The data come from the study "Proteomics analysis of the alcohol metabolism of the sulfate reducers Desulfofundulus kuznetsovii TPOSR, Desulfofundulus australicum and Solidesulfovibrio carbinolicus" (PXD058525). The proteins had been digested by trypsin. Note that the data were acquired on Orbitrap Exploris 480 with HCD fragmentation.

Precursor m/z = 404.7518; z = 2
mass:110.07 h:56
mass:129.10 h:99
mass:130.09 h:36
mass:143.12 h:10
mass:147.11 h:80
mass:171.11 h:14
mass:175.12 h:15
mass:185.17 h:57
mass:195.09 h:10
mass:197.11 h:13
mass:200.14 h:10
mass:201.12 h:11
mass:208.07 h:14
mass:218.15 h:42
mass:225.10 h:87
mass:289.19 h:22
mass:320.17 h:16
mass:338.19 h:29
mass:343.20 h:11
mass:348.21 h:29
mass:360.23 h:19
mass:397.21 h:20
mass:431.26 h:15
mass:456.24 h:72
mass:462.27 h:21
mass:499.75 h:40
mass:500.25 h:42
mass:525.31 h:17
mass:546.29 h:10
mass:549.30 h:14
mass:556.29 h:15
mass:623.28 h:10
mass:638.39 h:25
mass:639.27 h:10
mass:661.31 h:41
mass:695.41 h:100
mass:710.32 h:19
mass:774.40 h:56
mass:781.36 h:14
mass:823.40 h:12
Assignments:
147.11 y1
397.21 y3
525.31 y4
638.39 y5
695.41 y6
348.21 y6++
171.11 b2
129.10 y1-H2O
130.09 y1-NH3
143.12 a2
462.27 int(GLKY)
Leading candidate: LGLKYSK, probability 0.99
Mods: none | Molecular formula: C38H65N9O10 | Calculated monoisotopic mass: 807.4854 Da | Error: +4.5 ppm | Intensity explained: 37% | Cleavages seen: 5 of 6 | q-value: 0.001 | Order not fixed by the main ion series: Y5-S6
Looks chimeric with: VISHLDDAAAAK, 3+, precursor 404.22. Ions: y2 218.15, y3 289.19, y4 360.23, y5 431.26, y6 546.29, y8 774.40